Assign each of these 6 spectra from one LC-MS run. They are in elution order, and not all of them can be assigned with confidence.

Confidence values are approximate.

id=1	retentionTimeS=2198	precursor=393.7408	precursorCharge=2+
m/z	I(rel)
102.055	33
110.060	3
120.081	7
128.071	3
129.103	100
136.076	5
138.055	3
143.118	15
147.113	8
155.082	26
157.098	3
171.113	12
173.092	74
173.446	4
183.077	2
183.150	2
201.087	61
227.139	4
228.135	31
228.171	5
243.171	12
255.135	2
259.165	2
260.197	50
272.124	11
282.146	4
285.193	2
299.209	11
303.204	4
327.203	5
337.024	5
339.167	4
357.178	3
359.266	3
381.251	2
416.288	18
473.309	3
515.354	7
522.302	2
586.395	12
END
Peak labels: 260.197 (y2 +KI) | 359.266 (y3 +V) | 416.288 (y4 +G) | 515.354 (y5 +V) | 586.395 (y6 +A) | 201.087 (b2 +AE) | 272.124 (b3 +A) | 243.171 (y2-17) | 183.077 (b2-18) | 173.092 (a2) | 129.103 (internal VG-28) | 143.118 (internal AV-28) | 157.098 (internal VG) | 171.113 (internal AV) | 228.135 (internal AVG) | 228.171 (internal VK) | 285.193 (internal GVK) | 327.203 (internal AVGV) | 357.178 (internal EAVG) | 102.055 (imm. E)
Leading candidate: AEAVGVKI
Probability correct: 65%
Competing matches: AEAVGLVK (confidence 25%)
Different peptides fit this precursor.
Neutral mass: 785.467 Da

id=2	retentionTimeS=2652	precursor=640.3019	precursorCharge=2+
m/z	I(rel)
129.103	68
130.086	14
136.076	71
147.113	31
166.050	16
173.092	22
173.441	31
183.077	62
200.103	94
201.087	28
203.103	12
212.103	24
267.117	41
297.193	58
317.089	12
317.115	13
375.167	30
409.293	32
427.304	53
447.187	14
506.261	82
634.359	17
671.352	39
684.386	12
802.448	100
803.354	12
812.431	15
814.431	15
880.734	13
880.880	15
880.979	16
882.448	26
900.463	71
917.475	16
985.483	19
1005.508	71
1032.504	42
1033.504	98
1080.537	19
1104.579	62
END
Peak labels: none made
Leading candidate: no reliable match
Neutral mass: 1278.589 Da

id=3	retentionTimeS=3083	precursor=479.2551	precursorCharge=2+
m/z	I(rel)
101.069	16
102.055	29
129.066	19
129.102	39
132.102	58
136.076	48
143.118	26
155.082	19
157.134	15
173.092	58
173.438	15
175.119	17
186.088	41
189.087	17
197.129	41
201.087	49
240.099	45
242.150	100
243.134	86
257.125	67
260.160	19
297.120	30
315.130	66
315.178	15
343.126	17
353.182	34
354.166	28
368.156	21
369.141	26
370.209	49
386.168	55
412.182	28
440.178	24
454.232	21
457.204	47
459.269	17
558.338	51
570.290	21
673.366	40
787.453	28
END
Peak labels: 132.102 (y1 +L) | 260.160 (y2 +Q) | 201.087 (b2 +AE) | 315.130 (b3 +N) | 386.168 (b4 +A) | 457.204 (b5 +A) | 570.290 (b6 +L) | 242.150 (y2-18) | 243.134 (y2-17) | 370.209 (y3-18) | 297.120 (b3-18) | 368.156 (b4-18) | 369.141 (b4-17) | 440.178 (b5-17) | 173.092 (a2) | 257.125 (internal NAA) | 102.055 (imm. E)
Leading candidate: AENAALQQL
Probability correct: 99%
Competing matches: n/a
Modified residues: none; Calculated mass: 956.4927 Da; Source protein: Pulmonary surfactant-associated protein D (SFTPD, P35247); Neutral mass: 956.496 Da; Residues the ladder does not order: A1-E2

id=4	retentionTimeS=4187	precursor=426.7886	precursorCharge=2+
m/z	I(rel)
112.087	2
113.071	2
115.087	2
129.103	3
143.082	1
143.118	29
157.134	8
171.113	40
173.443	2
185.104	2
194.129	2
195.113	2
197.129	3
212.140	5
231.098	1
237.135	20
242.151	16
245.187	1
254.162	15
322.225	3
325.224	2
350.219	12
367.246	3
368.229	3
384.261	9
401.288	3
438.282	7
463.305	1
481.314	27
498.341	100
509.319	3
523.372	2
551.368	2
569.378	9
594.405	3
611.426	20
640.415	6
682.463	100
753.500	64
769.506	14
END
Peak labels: 245.187 (y2 +LL) | 401.288 (y3 +R) | 498.341 (y4 +P) | 611.426 (y5 +I) | 682.463 (y6 +A) | 753.500 (y7 +A) | 171.113 (b2 +VA) | 242.151 (b3 +A) | 384.261 (y3-17) | 481.314 (y4-17) | 594.405 (y5-17) | 143.118 (a2) | 115.087 (internal AA-28) | 143.082 (internal AA) | 254.162 (internal PR) | 367.246 (internal IPR) | 438.282 (internal AIPR) | 112.087 (imm. R-17)
Leading candidate: VAAIPRLL
Probability correct: 95%
Competing matches: n/a
Modified residues: none; Calculated mass: 851.5593 Da; Source protein: Protein furry homolog (FRY, Q5TBA9); Neutral mass: 851.563 Da; Residues the ladder does not order: none

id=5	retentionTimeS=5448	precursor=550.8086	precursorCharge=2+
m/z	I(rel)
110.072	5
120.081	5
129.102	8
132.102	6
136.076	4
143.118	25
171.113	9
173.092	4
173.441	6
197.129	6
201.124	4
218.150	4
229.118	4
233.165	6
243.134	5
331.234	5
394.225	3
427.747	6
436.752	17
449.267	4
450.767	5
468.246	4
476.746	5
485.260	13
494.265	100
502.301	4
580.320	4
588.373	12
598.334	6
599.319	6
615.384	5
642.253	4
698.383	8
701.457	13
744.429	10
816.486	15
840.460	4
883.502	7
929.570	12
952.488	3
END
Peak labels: none made
Leading candidate: unassigned
Neutral mass: 1099.603 Da
A peptide near this m/z would explain some peaks: AEREIVRDI (2+, m/z 550.81): 132.102 (y1) | 502.301 (y4) | 599.319 (b5) | 615.384 (y5) | 698.383 (b6) | 744.429 (y6)

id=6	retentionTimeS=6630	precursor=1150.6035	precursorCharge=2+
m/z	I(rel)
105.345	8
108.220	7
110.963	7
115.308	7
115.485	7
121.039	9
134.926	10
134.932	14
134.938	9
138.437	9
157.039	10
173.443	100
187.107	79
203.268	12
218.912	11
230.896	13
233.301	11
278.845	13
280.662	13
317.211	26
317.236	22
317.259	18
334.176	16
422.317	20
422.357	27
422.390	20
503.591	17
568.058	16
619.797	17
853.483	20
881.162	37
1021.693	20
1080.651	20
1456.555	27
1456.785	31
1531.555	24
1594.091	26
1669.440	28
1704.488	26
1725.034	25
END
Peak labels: none made
Leading candidate: not identified
Neutral mass: 2299.192 Da

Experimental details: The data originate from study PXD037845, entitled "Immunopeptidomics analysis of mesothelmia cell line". This one is from Homo sapiens. Take into account that no protease digestion was applied to these peptides. Run on Orbitrap Fusion.